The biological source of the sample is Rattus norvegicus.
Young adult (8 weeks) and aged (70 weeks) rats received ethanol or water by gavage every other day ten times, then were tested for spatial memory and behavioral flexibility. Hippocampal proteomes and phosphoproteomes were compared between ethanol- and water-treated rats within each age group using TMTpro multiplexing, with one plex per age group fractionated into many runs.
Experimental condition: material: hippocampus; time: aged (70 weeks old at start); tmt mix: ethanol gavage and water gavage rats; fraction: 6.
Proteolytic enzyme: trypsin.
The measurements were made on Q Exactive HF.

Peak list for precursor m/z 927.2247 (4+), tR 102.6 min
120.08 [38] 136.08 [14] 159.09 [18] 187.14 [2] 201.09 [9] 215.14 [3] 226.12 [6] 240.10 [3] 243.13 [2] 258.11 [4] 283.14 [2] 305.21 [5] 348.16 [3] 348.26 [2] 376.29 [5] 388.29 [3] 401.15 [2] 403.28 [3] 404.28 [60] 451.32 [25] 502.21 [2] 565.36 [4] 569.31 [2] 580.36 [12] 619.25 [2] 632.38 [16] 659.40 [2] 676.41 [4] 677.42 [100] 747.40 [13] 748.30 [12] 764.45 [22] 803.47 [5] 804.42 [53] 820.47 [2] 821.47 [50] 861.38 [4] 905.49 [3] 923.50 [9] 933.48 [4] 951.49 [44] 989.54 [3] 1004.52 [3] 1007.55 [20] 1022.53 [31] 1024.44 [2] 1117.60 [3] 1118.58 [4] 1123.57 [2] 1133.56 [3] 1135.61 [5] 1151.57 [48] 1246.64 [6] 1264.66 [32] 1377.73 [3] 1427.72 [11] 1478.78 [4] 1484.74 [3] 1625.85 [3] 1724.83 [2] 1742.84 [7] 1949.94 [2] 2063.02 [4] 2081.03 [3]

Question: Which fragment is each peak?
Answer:
- y1, 451.32
- y2, 580.36
- y3, 677.42
- y4, 764.45
- y5, 821.47
- y6, 1007.55
- y7, 1135.61
- y9, 1377.73
- y10, 1478.78
- y11, 1625.85
- b1, 404.28
- b3, 632.38
- b4, 747.40
- b5, 804.42
- b6, 951.49
- b7, 1022.53
- b8, 1151.57
- b9, 1264.66
- b10, 1427.72
- b11, 1484.74
- b14, 1742.84
- b17, 2081.03
- y3-H2O, 659.40
- y5-H2O, 803.47
- y6-H2O, 989.54
- y7-H2O, 1117.60
- y7-NH3, 1118.58
- b6-H2O, 933.48
- b7-H2O, 1004.52
- b8-H2O, 1133.56
- b9-H2O, 1246.64
- b14-H2O, 1724.83
- b16-H2O, 1949.94
- b17-H2O, 2063.02
- a1, 376.29
- a6, 923.50
- a8, 1123.57
- internal TI-CO, 187.14
- internal AE, 201.09
- internal TI, 215.14
- internal PQ, 226.12
- internal EQ-H2O, 240.10
- internal EL, 243.13
- internal EQ, 258.11
- internal GPQ, 283.14
- internal FAE, 348.16
- internal PMN(deam)G, 401.15
- internal PMN(deam)GFA, 619.25
- imm F, 120.08
- imm Y, 136.08
- imm W, 159.09
- tag ion, 305.21

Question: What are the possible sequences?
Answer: (tmtpro)-VPMN(deam)GFAELYGSNGPQLFTIEQWGSPEK(tmtpro) [99%]

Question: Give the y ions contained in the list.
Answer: y1, y2, y3, y4, y5, y6, y7, y9, y10 and y11.